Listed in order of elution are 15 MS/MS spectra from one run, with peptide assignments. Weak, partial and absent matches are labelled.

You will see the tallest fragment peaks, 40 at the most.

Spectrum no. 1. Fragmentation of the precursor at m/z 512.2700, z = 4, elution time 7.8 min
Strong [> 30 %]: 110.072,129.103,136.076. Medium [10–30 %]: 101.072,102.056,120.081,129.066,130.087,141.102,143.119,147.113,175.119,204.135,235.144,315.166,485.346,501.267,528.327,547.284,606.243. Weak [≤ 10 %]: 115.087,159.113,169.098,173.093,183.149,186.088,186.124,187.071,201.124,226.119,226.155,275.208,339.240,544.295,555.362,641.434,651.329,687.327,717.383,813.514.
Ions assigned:
y1-H2O	129.103
y5	547.284
y1	147.113
immonium E	102.056
y1-NH3	130.087
immonium Q	101.072
b5	501.267
b3	315.166
y2	204.135
y7	717.383
y2-H2O	186.124
b7	687.327
Matches:
* KADSVAN[+0.9840]QGTKVEGITNQGK (60%)
* KADSVANQGTKVEGITNQGK picked at isotope +1 (25%)
* KADSVANQ[+0.9840]GTKVEGITNQGK (5%)
Observed mass: 2045.051 Da

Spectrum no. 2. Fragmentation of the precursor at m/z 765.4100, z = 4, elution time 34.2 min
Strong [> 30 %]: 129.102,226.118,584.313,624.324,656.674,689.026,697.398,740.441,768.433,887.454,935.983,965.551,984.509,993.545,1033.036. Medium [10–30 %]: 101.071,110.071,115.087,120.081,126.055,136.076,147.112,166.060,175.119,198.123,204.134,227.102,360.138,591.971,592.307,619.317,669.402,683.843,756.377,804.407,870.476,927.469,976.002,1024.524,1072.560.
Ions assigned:
b8	768.433
y20++	1033.036
y18++	935.983
y19++	984.509
b10	993.545
y18+++	624.324
b7	697.398
a10	965.551
int PQ	226.118
y20+++	689.026
a8	740.441
y17++	887.454
y19+++	656.674
b6	584.313
y1	175.119
y18-NH3++	927.469
y17+++ isotope	592.307
immonium H	110.071
a7	669.402
y10	870.476
y20-NH3++	1024.524
y17+++	591.971
immonium Q	101.071
int PQ-CO	198.123
y19-NH3++	976.002
Matches:
* RGAEGILAPQPPPPQQHQERPGAAAIGSAR picked at isotope +1 (90%)
Observed mass: 3057.611 Da (M+1 peak); Residues the ladder does not order: R1-I6, P9-Q10, P14-R20, P21-A29

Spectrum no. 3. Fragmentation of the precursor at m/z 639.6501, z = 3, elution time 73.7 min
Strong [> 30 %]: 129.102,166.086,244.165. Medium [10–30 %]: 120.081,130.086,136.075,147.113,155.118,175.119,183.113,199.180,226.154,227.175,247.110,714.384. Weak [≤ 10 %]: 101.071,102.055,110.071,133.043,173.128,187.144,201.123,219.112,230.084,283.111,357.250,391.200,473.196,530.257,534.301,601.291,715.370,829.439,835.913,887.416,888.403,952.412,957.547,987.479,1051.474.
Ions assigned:
y2	244.165
y1-H2O	129.102
y1	147.113
immonium F	120.081
immonium Y	136.075
y2-H2O	226.154
b2	247.110
y1-NH3	130.086
b2-CH4SO	183.113
immonium Q	101.071
y8	829.439
immonium C(cam)	133.043
y3	357.250
y15++	835.913
Matches:
* VM[+15.9949]YGFC[+57.0215]SVKDSQAALPK (90%)
Observed mass: 1915.928 Da; Residues the ladder does not order: V1-M2, Y3-K9, D10-A14

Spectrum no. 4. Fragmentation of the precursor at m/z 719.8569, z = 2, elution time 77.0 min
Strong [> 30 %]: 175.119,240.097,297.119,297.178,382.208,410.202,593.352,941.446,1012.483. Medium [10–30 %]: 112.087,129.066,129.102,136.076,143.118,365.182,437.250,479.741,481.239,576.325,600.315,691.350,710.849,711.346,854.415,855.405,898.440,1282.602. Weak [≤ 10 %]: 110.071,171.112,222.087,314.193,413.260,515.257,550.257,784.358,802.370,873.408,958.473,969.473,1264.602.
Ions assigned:
b3	297.119
y1	175.119
a4	382.208
b4	410.202
y7-NH3	941.446
y8-NH3	1012.483
b2	240.097
y4	593.352
y4-NH3	576.325
y6-NH3	854.415
int GL-CO	143.118
b5	481.239
y5-NH3	691.350
immonium Y	136.076
precursor-NH3++	711.346
immonium R-NH3	112.087
y7++	479.741
y10++	600.315
precursor-H2O++	710.849
b11	1264.602
b2-H2O	222.087
y8++	515.257
y7	958.473
y3-NH3	413.260
b6-H2O	550.257
y2-NH3	314.193
int GL	171.112
Matches:
* [-17.0265]-QQGLASYDYVRR (99%)
Observed mass: 1437.699 Da; Residues the ladder does not order: Q1-Q2, S6-D8, Y9-R11

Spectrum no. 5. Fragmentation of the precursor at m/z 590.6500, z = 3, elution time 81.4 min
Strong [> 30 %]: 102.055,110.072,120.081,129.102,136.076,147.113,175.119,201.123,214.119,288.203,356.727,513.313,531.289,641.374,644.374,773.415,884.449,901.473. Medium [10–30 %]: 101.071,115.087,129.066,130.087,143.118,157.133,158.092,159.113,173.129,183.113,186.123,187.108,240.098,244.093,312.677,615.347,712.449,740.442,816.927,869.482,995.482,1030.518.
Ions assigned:
y1	175.119
y2	288.203
y5	644.374
y4	531.289
y6	773.415
y7	901.473
b5	641.374
b4	513.313
immonium E	102.055
y7-NH3	884.449
immonium Q	101.071
a6	712.449
y8	1030.518
b7	869.482
y1-NH3	158.092
b5-NH3++	312.677
b6	740.442
int DQ	244.093
Matches:
* KRLDQVEQELNELR (90%)
Observed mass: 1768.928 Da; Residues the ladder does not order: K1-D4, N11-E12

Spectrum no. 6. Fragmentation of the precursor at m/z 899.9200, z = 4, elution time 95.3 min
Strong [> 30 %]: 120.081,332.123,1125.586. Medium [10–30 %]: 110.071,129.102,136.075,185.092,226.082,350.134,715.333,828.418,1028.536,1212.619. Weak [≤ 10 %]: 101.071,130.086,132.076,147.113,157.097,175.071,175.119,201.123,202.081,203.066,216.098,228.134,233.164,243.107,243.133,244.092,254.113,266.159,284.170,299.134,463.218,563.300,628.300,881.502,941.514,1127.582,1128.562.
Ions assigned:
immonium F	120.081
b3-H2O	332.123
y10	1125.586
b3	350.134
y1-H2O	129.102
y6	715.333
y7	828.418
y11	1212.619
immonium H	110.071
int EN-H2O	226.082
int SP	185.092
y9	1028.536
y2	284.170
y1	147.113
y10++	563.300
int PNS	299.134
int EN	244.092
int NS	202.081
int SP-CO	157.097
int NT	216.098
b4	463.218
y2-H2O	266.159
y5	628.300
a2	175.071
int SI	201.123
y1-NH3	130.086
b2	203.066
int IE	243.133
Matches:
* DSFIENSSSNC[+57.0215]TSGSSKPNSPSISPSILSNTEHK picked at isotope +1 (85%)
* anything else (15%)
Observed mass: 3595.651 Da (M+1 peak); Residues the ladder does not order: D1-S2, E5-I23, S26-I27, N30-E32

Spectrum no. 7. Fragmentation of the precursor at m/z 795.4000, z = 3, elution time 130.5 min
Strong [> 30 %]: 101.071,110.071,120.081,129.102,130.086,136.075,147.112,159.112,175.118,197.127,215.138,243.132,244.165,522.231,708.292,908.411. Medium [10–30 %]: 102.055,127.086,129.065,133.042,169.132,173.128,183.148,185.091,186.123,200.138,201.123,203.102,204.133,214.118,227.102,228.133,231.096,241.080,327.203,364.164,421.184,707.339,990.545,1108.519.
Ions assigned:
y1-H2O	129.102
a2	215.138
immonium H	110.071
y1	147.112
y9	908.411
y7	708.292
b2	243.132
y5	522.231
y1-NH3	130.086
immonium Q	101.071
y2-H2O	186.123
y4	421.184
a1	102.055
y11	1108.519
immonium C(cam)	133.042
y2	204.133
y3	364.164
int LVN	327.203
Matches:
* ELVNLIDNHQVTVISGETGC[+57.0215]GK picked at isotope +1 (30%)
* ELVN[+0.9840]LIDNHQVTVISGETGC[+57.0215]GK (25%)
* ELVNLIDN[+0.9840]HQVTVISGETGC[+57.0215]GK (15%)
* ELVNLIDNHQ[+0.9840]VTVISGETGC[+57.0215]GK (15%)
Observed mass: 2383.178 Da (M+1 peak)

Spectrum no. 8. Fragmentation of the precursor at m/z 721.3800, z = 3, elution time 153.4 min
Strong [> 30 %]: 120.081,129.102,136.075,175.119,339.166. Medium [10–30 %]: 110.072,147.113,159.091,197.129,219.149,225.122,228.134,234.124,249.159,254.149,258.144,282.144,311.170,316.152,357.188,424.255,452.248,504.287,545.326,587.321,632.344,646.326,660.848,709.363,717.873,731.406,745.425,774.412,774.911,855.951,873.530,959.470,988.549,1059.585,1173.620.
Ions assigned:
immonium F	120.081
immonium Y	136.075
b4	339.166
y1	175.119
a5	424.255
y12++	717.873
b3	282.144
y13++ isotope	774.911
b2	225.122
y7	873.530
a4	311.170
b13++	709.363
y14++	855.951
int IN	228.134
y5	632.344
b5	452.248
y6	745.425
y11++	660.848
y13++	774.412
y8	988.549
y10	1173.620
y4	504.287
y9	1059.585
y10++	587.321
a2	197.129
a3	254.149
Matches:
* [-17.0265]-QLGGLYINFNADKLQSNKR (90%)
Observed mass: 2161.118 Da; Residues the ladder does not order: Q1-L2, S16-K18

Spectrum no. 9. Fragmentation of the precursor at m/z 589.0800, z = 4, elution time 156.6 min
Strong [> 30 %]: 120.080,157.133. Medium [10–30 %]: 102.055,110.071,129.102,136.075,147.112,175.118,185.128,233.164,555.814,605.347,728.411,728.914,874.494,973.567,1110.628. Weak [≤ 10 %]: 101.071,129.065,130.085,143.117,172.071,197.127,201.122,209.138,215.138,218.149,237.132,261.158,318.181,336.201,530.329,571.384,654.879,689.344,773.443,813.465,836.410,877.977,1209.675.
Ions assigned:
immonium F	120.080
a2	157.133
b2	185.128
y7	874.494
int LF-CO	233.164
y9++	555.814
immonium E	102.055
y8	973.567
y9	1110.628
immonium H	110.071
y1	175.118
y12++ isotope	728.914
y12++	728.411
y10++	605.347
y14++	813.465
int VH	237.132
int VT	201.122
int LF	261.158
y4	530.329
y6	773.443
y10	1209.675
y15++	877.977
int VVH	336.201
int VH-CO	209.138
y11++	654.879
int GN	172.071
int GLF	318.181
Matches:
* IALGNEEGLFVVHVTKDEIIR picked at isotope +1 (90%)
Observed mass: 2352.291 Da (M+1 peak); Residues the ladder does not order: I1-A2, L3-E6, G8-L9, K16-D17, E18-I20

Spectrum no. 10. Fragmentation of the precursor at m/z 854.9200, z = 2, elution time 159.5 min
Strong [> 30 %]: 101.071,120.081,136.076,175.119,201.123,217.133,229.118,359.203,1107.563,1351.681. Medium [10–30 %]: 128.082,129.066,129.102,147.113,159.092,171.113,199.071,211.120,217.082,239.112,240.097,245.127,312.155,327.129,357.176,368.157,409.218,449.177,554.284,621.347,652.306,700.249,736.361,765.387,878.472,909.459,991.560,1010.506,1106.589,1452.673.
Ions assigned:
a2	201.123
y9	1107.563
y11	1351.681
immonium Y	136.076
immonium Q	101.071
b2	229.118
immonium F	120.081
int PF-CO	217.133
y1	175.119
y9++	554.284
y7	909.459
int PF	245.127
b3	357.176
y8	1010.506
Matches:
* DLQPFPTC[+57.0215]QALVYR picked at isotope +1 (65%)
* DLQ[+0.9840]PFPTC[+57.0215]QALVYR (25%)
The 1 Da shift has two readings: isotope or deamidation.
Observed mass: 1707.825 Da (M+1 peak)

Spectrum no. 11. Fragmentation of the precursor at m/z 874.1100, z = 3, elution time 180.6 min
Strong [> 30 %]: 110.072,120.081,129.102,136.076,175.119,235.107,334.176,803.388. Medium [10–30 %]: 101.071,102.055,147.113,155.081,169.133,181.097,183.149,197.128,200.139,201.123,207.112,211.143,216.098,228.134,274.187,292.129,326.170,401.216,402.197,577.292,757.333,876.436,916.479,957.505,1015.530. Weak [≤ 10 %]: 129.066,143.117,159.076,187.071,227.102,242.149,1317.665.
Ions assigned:
y7	803.388
immonium F	120.081
b2	235.107
b3	334.176
y1	175.119
a2	207.112
y8	916.479
int LP-CO	183.149
int QV-CO	200.139
immonium Q	101.071
y5	577.292
int PV	197.128
int LP	211.143
y7++	402.197
y2	274.187
int PV-CO	169.133
int SQ	216.098
int QV	228.134
y9	1015.530
immonium E	102.055
int PVE	326.170
int PE	227.102
y12	1317.665
Matches:
* SFVLPVESTQDVSSQVIPESSEVR picked at isotope +1 (90%)
Observed mass: 2619.308 Da (M+1 peak); Residues the ladder does not order: S1-F2, L4-V12, S13-Q15, P18-E19, S20-E22

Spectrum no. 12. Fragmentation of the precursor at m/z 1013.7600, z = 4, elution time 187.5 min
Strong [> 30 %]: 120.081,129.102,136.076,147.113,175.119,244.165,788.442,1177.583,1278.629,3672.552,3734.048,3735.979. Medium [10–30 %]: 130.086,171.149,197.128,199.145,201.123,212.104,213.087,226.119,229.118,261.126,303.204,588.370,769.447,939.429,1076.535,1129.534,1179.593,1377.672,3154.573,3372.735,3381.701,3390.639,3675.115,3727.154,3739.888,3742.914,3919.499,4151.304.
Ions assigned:
y1-H2O	129.102
immonium F	120.081
y5++	244.165
y1	147.113
y11	1177.583
y8	788.442
y12	1278.629
y1-NH3	130.086
y3	303.204
a2	171.149
y6	588.370
y10	1076.535
b2	199.145
Matches:
* VVGQTTPESFEKAPQVTESIESSELVTTC[+57.0215]QAETLAGVK picked at isotope +1 (60%)
* anything else (40%)
Observed mass: 4051.011 Da (M+1 peak)

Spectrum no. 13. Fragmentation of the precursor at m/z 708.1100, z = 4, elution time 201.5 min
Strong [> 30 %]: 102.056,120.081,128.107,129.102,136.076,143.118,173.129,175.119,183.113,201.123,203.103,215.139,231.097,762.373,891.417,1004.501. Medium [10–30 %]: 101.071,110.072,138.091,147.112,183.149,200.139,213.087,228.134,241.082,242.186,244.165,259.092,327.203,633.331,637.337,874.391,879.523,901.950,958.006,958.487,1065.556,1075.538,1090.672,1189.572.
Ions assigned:
y1-H2O	129.102
a2	173.129
b2	201.123
b2-H2O	183.113
y7	891.417
y8	1004.501
immonium E	102.056
y6	762.373
y5	633.331
y9	1075.538
y10	1189.572
immonium Q	101.071
int INV	327.203
y1	147.112
y7-NH3	874.391
y15++	901.950
y16++	958.487
Matches:
* VTEEEINVLKQ[+0.9840]DLQNALEESERNK (40%)
* VTEEEINVLKQDLQ[+0.9840]NALEESERNK (40%)
* anything else (20%)
Localization is not certain.
Observed mass: 2828.411 Da

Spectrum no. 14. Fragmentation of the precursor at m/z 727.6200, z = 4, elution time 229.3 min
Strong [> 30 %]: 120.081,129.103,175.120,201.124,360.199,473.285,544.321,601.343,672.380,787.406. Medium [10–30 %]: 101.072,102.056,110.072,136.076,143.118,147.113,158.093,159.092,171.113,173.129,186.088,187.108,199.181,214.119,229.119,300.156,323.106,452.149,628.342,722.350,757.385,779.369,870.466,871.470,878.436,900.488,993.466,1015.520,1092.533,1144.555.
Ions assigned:
y6	601.343
y8	787.406
y3	360.199
immonium F	120.081
y7	672.380
y4	473.285
y1	175.120
y5	544.321
int VE-CO	201.124
b9	993.466
b2	171.113
y11	1144.555
int QG	186.088
y10	1015.520
b3	300.156
int VE	229.119
b10	1092.533
y1-NH3	158.093
y9	900.488
int SV	187.108
a2	143.118
b6	722.350
immonium Q	101.072
int VN	214.119
b7	779.369
immonium E	102.056
b8	878.436
Matches:
* VAEFFQGVDVIVNASSVEDIDAGAIGQR picked at isotope +1 (90%)
Observed mass: 2906.451 Da (M+1 peak); Residues the ladder does not order: V1-A2, F4-Q6, I11-V17, G26-Q27

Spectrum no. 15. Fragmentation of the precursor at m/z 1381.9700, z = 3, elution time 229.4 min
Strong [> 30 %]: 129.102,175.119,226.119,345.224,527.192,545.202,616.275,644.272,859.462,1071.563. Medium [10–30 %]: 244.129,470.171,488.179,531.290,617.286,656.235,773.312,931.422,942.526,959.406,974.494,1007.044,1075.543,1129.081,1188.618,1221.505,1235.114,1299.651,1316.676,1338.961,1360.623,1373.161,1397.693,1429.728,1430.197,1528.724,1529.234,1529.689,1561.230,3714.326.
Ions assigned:
y8	859.462
y3	345.224
b5-NH3	545.202
y19++	1071.563
b6-NH3	644.272
y1	175.119
y17++	942.526
y18++	1007.044
b7-NH3	773.312
y10	1075.543
b11-NH3	1221.505
y11	1188.618
y12-NH3	1299.651
y12	1316.676
int DK	244.129
b4-NH3	488.179
b9-NH3	959.406
y5	531.290
y20++	1129.081
y9	974.494
Matches:
* C[+57.0215]TDKGVESVFDIM[+15.9949]EMEDEERNALLQLTDSQIADVAR (60%)
* C[+57.0215]TDKGVESVFDIMEM[+15.9949]EDEERNALLQLTDSQIADVAR (30%)
Localization is not certain.
Observed mass: 4142.888 Da

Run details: Sample source (organism): Homo sapiens. Sample details: strain: HUVEC (primary human umbilical vein endothelial cells); material: endothelial cells; treatment: interleukin 1-beta; extract: nuclear protein fraction; method: label-free DDA, Q Exactive. The protease here was trypsin. Peptides were fragmented with HCD.